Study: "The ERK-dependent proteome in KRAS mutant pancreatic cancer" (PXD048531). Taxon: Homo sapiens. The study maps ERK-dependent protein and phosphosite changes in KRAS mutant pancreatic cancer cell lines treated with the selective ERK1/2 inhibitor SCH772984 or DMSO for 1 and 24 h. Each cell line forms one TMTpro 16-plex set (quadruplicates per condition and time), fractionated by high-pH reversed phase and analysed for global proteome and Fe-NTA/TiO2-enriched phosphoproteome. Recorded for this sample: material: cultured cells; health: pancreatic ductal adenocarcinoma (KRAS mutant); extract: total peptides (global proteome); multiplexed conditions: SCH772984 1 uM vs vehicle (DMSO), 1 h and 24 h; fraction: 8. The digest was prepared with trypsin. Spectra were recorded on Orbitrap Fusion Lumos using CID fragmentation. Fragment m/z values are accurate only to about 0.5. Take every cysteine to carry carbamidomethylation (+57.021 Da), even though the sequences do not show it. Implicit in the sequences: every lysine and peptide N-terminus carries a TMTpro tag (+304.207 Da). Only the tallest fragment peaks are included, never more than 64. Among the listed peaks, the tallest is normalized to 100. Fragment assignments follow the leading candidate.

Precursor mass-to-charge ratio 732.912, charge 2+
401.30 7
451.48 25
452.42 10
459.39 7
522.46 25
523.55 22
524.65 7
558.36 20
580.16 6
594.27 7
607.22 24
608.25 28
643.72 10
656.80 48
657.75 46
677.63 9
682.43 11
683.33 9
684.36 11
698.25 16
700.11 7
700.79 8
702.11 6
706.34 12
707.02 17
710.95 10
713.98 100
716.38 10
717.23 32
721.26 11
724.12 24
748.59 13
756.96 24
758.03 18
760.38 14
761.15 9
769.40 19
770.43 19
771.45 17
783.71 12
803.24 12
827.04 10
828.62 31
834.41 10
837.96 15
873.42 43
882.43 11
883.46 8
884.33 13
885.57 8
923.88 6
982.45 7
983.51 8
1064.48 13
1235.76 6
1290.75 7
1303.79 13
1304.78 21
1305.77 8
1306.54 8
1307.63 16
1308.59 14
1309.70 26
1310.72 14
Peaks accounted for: 401.30 (y3); 522.46 (b2); 721.26 (b4); 724.12 (p-H2O^2); 834.41 (b5); 1064.48 (b7); 1290.75 (b9)
Candidates, best first:
#1 GCQALTELLR (prob. 75%)
#2 MRRHYLER (prob. 10%)
#3 none of these (prob. 15%)